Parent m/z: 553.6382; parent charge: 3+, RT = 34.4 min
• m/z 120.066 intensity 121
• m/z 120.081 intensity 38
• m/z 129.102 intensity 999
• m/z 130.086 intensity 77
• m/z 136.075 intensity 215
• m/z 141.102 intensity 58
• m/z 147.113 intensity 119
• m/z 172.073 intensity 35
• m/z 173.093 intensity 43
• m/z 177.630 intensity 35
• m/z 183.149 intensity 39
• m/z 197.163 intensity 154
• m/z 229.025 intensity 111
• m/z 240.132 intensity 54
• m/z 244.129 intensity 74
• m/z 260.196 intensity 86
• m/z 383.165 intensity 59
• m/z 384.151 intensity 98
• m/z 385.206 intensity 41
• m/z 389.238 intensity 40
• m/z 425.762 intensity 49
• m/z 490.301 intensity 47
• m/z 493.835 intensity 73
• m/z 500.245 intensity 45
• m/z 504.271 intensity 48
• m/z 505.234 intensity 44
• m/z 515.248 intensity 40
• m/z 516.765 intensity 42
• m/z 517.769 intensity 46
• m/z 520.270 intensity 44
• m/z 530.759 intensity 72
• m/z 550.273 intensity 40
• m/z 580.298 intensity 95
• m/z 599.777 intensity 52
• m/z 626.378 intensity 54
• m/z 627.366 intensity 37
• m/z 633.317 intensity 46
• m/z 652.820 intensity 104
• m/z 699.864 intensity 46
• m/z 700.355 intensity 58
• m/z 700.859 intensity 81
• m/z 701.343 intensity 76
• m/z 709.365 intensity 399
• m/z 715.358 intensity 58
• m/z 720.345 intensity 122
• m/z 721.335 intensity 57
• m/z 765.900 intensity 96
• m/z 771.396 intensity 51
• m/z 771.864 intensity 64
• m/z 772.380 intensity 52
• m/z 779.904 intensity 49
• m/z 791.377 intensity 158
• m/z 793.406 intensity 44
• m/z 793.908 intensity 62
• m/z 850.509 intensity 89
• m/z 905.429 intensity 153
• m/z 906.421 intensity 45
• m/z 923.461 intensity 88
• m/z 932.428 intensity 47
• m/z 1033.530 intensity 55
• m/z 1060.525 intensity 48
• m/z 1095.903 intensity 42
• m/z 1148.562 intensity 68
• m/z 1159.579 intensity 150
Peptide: KILGVDKNASEDEIK
Probability: 0.99
Modified residues: none | Explained intensity: 51% | Cleavages seen: 13 of 14 | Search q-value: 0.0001 | Organism: Homo sapiens | Neutral mass: 1657.893 Da | Stretches of unproven order: G4-V5
Peak assignments: {"129.10": "y1-H2O", "709.37": "y13²⁺", "791.38": "y7", "905.43": "y8", "720.35": "y6", "147.11": "y1", "652.82": "y12²⁺", "765.90": "y14²⁺", "850.51": "b8-H2O", "260.20": "y2", "700.86": "y13-NH3²⁺", "130.09": "y1-NH3", "1148.56": "y10", "700.36": "b13²⁺", "1033.53": "y9", "626.38": "b6", "425.76": "b8-H2O²⁺", "504.27": "y4", "633.32": "y5", "385.21": "internal LGVD", "389.24": "y3"}

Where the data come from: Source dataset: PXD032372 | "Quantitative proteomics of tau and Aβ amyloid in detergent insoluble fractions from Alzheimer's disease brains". Taxonomy: Homo sapiens. The protein sample was treated with Lys-N for digestion. Fragmentation: HCD; instrument: Orbitrap Eclipse.